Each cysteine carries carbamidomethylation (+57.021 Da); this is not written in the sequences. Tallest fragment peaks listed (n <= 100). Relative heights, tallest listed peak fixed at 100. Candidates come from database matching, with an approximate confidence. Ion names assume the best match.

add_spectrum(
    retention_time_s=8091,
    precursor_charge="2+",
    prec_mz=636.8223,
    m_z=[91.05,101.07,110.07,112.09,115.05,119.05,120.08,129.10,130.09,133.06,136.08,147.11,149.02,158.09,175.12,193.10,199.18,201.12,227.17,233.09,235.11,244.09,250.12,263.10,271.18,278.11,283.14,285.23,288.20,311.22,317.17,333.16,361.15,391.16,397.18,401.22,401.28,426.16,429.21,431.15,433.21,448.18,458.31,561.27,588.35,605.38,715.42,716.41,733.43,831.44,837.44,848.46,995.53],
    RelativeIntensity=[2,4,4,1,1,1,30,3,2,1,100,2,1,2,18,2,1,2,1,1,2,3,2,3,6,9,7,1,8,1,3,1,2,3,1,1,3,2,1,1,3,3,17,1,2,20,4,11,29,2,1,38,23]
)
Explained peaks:
- Q immonium, 101.07
- R-NH3 immonium, 112.09
- b2, 115.05
- F immonium, 120.08
- Y immonium, 136.08
- y1-NH3, 158.09
- y1, 175.12
- internal-II-CO, 199.18
- internal-II, 227.17
- internal-FD-CO, 235.11
- internal-DQ, 244.09
- a3, 250.12
- internal-FD, 263.10
- y2-NH3, 271.18
- b3, 278.11
- y2, 288.20
- internal-QFG, 333.16
- internal-FDQ, 391.16
- y3, 401.28
- internal-YFD, 426.16
- internal-DQFG, 448.18
- y4, 458.31
- y5-NH3, 588.35
- y5, 605.38
- y6-NH3, 716.41
- y6, 733.43
- y7-NH3, 831.44
- y7, 848.46
- y8, 995.53
Peptide matches:
1. GGYFDQFGIIR - 0.99
Formula: C60H85N15O16; Calculated monoisotopic mass: 1271.6299 Da; Precursor error: +0.1 ppm; Bond coverage: 9 of 10; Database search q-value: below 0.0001; From protein: Glucose-6-phosphate 1-dehydrogenase (A0A5K4F9P4); Location: 244-254; Species: Schistosoma mansoni; Measured neutral mass: 1271.630 Da

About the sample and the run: organism=Schistosoma mansoni. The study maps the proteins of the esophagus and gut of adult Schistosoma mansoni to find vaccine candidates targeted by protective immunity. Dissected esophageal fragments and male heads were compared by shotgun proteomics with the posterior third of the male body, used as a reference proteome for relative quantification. Experimental condition: material: male posterior third (back end); time: adult, 45 days after mouse infection; sex: male. Cleavage enzyme: trypsin.